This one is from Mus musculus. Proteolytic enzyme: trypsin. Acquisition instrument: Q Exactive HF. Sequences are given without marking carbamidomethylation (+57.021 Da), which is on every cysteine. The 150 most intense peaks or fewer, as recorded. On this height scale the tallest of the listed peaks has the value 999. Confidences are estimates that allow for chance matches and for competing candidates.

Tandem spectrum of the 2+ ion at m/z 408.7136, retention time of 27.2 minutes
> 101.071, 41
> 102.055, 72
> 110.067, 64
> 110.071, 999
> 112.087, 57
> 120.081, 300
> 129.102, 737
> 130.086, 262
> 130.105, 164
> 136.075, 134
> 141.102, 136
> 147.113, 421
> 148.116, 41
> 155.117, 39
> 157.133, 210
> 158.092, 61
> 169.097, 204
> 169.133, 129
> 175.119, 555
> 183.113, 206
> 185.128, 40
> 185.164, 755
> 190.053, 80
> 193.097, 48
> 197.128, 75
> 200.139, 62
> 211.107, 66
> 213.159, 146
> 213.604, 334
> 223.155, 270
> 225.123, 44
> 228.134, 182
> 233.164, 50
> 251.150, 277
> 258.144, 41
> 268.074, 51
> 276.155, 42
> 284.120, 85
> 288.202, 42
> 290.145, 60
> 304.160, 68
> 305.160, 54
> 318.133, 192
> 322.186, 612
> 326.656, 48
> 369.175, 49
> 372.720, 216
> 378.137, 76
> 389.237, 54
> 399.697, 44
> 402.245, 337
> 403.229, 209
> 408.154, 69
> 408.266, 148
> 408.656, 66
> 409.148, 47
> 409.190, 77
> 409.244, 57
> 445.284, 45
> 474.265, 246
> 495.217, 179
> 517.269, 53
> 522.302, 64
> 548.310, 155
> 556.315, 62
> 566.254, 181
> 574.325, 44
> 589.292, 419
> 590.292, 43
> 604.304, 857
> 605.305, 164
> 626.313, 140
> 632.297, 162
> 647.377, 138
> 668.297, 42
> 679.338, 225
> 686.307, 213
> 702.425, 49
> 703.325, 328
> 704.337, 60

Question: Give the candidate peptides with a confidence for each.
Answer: LNDALDR
How sure: 99%

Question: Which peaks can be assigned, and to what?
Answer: 112.087 -> immonium R-17; 158.092 -> y1-17; 175.119 -> y1; 200.139 -> a2; 211.107 -> b2-17; 228.134 -> b2; 290.145 -> y2; 403.229 -> y3; 474.265 -> y4; 589.292 -> y5; 590.292 -> y5+i; 686.307 -> y6-17

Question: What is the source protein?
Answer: Microtubule-actin cross-linking factor 1, isoforms 6/7 (Macf1, Q69ZZ9), residues 2927 to 2933 (other genes whose proteins hold it: 1).